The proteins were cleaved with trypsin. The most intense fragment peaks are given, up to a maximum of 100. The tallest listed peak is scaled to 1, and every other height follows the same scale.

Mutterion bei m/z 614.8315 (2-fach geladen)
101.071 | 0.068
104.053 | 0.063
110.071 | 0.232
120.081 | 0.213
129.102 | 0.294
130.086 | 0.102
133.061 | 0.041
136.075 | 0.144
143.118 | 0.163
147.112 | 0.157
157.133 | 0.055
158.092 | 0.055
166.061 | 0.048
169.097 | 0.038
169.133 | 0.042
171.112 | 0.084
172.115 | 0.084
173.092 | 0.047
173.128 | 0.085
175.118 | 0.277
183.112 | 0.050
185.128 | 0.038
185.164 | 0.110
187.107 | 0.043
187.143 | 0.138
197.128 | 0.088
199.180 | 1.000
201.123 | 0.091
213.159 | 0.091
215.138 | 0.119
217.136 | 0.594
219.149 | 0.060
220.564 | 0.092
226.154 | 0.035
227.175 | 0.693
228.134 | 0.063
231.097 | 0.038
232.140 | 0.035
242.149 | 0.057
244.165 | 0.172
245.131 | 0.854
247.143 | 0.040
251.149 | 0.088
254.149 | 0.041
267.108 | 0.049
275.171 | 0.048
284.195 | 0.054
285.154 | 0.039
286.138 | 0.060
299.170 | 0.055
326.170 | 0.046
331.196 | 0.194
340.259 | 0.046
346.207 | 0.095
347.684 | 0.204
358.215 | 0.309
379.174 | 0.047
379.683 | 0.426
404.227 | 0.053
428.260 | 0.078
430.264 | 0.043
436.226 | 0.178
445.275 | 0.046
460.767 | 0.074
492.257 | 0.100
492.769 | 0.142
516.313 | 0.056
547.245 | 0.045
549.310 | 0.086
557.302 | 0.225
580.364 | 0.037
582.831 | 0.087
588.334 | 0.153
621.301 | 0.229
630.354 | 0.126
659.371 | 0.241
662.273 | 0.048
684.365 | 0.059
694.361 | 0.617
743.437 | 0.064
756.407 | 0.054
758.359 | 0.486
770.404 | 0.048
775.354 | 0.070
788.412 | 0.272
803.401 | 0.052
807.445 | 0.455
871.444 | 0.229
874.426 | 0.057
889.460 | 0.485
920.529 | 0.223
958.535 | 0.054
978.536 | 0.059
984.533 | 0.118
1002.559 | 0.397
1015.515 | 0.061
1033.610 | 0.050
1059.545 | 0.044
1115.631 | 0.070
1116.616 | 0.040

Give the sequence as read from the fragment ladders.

A precursor at m/z 614.8315 with charge 2+ means a neutral mass of 1227.648 Da.

The y series goes from the C-terminus, and its starting value is water plus a proton (19.018):
y1 175.118: +156.100 = R
y2 232.140: +57.022 = G
y3 379.174: +147.034 = M(+15.99)
y4 492.257: +113.083 = L/I
y5 621.301: +129.044 = E
y6 758.359: +137.058 = H
y7 871.444: +113.085 = L/I
y8 984.533: +113.089 = L/I
Difference between MH+ and the last y ion: 244.12 = a gap (could be F + P, or L/I + M, in either order)

Start at 1.007 (a proton) and follow the b series from the N-terminus:
b2 245.131: +244.124 = a gap (could be F + P, or L/I + M, in either order)
b3 358.215: +113.084 = L/I

What the steps support is [244.124 Da]LLHELM(+15.99)GR; they leave the rest open. I and L are not distinguished.

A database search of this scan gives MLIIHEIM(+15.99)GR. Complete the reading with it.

The gap of 244.124 is ML, calculated 244.125.
Total: 1227.647 Da calculated, 1227.648 Da from the precursor.

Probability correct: 99%
Marked peaks: 104.053 -> imm(M), 110.071 -> imm(H), 158.092 -> y1-NH3+, 175.118 -> y1+, 217.136 -> a2+, 232.140 -> y2+, 245.131 -> b2+, 340.259 -> internal-LII, 347.684 -> y6-CH4SO++, 358.215 -> b3+, 379.174 -> y3+, 379.683 -> y6++, 404.227 -> y7-CH4SO++, 428.260 -> y4-CH4SO+, 436.226 -> y7++, 460.767 -> y8-CH4SO++, 492.257 -> y4+, 492.769 -> y8++, 549.310 -> y9++, 557.302 -> y5-CH4SO+, 582.831 -> p-CH4SO++, 621.301 -> y5+, 694.361 -> y6-CH4SO+, 758.359 -> y6+, 807.445 -> y7-CH4SO+, 871.444 -> y7+, 920.529 -> y8-CH4SO+, 984.533 -> y8+, 1033.610 -> y9-CH4SO+